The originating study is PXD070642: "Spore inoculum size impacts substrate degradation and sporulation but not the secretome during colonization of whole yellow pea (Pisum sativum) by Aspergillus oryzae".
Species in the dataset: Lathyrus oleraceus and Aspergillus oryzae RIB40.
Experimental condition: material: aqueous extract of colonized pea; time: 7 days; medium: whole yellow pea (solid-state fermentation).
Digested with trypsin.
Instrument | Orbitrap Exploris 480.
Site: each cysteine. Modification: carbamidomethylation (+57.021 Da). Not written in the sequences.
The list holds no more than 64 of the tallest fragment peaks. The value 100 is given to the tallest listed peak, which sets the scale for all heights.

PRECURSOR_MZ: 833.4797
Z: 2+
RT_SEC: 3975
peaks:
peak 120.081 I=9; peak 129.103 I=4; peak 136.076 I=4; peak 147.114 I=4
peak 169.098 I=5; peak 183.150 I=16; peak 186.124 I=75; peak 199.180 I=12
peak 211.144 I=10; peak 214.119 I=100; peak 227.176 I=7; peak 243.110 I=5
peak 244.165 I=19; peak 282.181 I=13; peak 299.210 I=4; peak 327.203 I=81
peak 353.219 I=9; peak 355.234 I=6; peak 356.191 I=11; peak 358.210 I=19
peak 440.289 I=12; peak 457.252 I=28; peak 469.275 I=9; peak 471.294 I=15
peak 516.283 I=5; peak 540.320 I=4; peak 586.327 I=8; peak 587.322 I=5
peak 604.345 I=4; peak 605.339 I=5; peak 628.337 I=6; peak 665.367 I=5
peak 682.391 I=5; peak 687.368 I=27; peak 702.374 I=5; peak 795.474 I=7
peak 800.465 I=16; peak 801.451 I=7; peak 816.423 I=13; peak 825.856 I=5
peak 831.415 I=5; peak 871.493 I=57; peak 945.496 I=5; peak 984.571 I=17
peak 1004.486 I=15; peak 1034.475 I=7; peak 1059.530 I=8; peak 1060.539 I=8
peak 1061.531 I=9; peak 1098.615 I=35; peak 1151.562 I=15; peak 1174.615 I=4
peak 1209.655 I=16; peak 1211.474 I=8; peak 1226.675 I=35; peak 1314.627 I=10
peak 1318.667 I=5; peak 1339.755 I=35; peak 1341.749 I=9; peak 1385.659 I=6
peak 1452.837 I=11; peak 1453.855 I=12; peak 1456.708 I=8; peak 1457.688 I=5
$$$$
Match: NVIIQNIAITDINPK
Confidence in the match: 0.99
PTMs: none; Molecular formula: C74H128N20O23; Calculated monoisotopic mass: 1664.9461 Da; Precursor error: -0.8 ppm; Explained intensity: 70%; Cleavages seen: 13 of 14; From protein: Pectin lyase 1 (pel1, Q2TWM1); Protein positions: 155-169; Organism: Aspergillus oryzae; Stretches of unproven order: N1-V2
Assigned peaks: 147.11 -> y1; 244.17 -> y2; 358.21 -> y3; 471.29 -> y4; 586.33 -> y5; 687.37 -> y6; 800.47 -> y7; 871.49 -> y8; 984.57 -> y9; 1098.62 -> y10; 1226.68 -> y11; 1339.76 -> y12; 1452.84 -> y13; 214.12 -> b2; 327.20 -> b3; 440.29 -> b4; 682.39 -> b6; 795.47 -> b7; 129.10 -> y1-18; 1209.66 -> y11-17; 605.34 -> y11-17^2; 665.37 -> b6-17; 186.12 -> a2; 299.21 -> a3; 199.18 -> int. II-28; 227.18 -> int. II; 243.11 -> int. QN; 355.23 -> int. IIQ; 356.19 -> int. IQN; 469.28 -> int. IIQN